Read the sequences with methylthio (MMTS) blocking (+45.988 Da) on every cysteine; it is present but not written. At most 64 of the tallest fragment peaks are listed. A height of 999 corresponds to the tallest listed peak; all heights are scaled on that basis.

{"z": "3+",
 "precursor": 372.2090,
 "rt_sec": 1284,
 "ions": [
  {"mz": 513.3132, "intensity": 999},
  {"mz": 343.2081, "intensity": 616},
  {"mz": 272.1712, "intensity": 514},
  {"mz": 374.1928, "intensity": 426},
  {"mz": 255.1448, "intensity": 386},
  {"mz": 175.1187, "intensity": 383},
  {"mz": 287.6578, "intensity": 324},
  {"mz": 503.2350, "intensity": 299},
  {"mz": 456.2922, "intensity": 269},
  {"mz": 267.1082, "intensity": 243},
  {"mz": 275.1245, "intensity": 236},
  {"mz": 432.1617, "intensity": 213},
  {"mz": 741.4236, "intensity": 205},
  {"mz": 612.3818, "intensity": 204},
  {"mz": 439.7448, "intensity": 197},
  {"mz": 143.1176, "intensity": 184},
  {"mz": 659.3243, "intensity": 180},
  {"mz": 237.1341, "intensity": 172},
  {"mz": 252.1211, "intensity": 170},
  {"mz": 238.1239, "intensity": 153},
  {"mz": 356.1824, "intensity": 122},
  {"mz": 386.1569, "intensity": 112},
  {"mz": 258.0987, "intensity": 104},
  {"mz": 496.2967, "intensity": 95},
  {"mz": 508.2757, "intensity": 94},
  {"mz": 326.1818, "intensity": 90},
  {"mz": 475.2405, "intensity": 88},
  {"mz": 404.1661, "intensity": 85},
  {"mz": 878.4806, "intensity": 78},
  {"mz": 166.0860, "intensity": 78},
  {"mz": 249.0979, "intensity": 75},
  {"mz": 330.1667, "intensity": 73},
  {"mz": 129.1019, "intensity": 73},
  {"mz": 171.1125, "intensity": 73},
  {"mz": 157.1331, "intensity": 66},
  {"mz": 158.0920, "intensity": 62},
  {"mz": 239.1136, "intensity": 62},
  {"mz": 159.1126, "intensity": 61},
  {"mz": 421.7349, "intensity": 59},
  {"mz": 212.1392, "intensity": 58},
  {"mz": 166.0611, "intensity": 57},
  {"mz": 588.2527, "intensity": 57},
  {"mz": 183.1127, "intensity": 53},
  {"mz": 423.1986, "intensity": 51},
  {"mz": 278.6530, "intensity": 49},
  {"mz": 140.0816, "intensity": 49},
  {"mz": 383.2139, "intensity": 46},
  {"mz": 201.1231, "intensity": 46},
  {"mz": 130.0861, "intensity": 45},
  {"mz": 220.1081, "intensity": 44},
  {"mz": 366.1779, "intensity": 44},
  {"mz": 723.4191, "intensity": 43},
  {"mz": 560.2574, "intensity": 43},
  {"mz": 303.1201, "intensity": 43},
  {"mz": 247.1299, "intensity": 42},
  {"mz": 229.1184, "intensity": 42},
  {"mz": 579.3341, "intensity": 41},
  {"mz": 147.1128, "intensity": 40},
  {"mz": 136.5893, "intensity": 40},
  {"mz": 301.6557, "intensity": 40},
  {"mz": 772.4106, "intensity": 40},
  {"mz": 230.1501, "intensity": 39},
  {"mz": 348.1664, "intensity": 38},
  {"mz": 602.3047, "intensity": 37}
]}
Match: VHHEVGLAPR
Confidence: 99%
Alternatives: none in contention
PTMs: none; Calculated mass: 1113.6043 Da; Mass error: +0.8 ppm; Explained intensity: 79%; Cleavages seen: 9 of 9; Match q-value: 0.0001; Taxon: Marchantia polymorpha
Fragment annotation: 136.5893 (y2++), 143.1176 (internal-GL-CO), 158.0920 (y1-NH3), 171.1125 (internal-GL), 175.1187 (y1), 201.1231 (internal-EV-CO), 229.1184 (internal-EV), 237.1341 (b2), 239.1136 (internal-HE-CO), 247.1299 (internal-HH-CO), 249.0979 (internal-HE-H2O), 252.1211 (b4++), 255.1448 (y2-NH3), 267.1082 (internal-HE), 272.1712 (y2), 275.1245 (internal-HH), 301.6557 (b5++), 326.1818 (y3-NH3), 330.1667 (b6++), 343.2081 (y3), 348.1664 (internal-HEV-H2O), 356.1824 (b3-H2O), 366.1779 (internal-HEV), 374.1928 (b3), 386.1569 (internal-HHE-H2O), 404.1661 (internal-HHE), 423.1986 (internal-HEVG), 439.7448 (y8++), 456.2922 (y4), 475.2405 (a4), 503.2350 (b4), 508.2757 (y9++), 513.3132 (y5), 602.3047 (b5), 612.3818 (y6), 659.3243 (b6), 723.4191 (y7-H2O), 741.4236 (y7), 772.4106 (b7), 878.4806 (y8)

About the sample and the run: The sample originates from Marchantia polymorpha. Digested with trypsin. MS2 spectra: HCD, acquired on Orbitrap Exploris 480.